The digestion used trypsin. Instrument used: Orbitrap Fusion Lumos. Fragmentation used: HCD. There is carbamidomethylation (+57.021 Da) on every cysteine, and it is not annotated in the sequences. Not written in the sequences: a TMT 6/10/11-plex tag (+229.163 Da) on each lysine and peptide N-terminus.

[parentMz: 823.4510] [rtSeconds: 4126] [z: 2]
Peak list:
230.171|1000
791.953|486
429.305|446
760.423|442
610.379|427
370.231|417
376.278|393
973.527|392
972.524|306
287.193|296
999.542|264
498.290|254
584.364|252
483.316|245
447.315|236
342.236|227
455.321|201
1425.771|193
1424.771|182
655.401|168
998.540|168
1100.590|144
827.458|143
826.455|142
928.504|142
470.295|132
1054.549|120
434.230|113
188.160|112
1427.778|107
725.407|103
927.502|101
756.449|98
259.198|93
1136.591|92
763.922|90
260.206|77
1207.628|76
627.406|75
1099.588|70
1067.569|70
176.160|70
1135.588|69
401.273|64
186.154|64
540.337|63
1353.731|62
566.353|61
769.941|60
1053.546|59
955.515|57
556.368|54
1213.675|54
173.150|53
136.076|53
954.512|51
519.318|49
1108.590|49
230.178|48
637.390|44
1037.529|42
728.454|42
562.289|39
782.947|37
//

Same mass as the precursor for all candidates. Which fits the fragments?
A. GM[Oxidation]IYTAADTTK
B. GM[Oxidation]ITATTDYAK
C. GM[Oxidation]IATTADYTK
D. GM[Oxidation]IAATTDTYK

Select B (GM[Oxidation]ITATTDYAK). b and y ions matched: 4 for A, 10 for B, 6 for C and 4 for D.

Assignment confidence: almost certain
Fragment ions:
230.17	whole tag
429.31	y2-H2O
610.38	y3
370.23	b2-CH4SO
376.28	y1
972.52	b8-CH4SO
287.19	b1
584.36	b4-CH4SO
483.32	b3-CH4SO
447.32	y2
655.40	b5-CH4SO
998.54	y7
827.46	y5 M+1
826.46	y5
434.23	b2
725.41	y4
927.50	y6
756.45	b6-CH4SO
259.20	a1
1136.59	b9-CH4SO M+1
1099.59	y8
1135.59	b9-CH4SO
136.08	imm Y
519.32	a3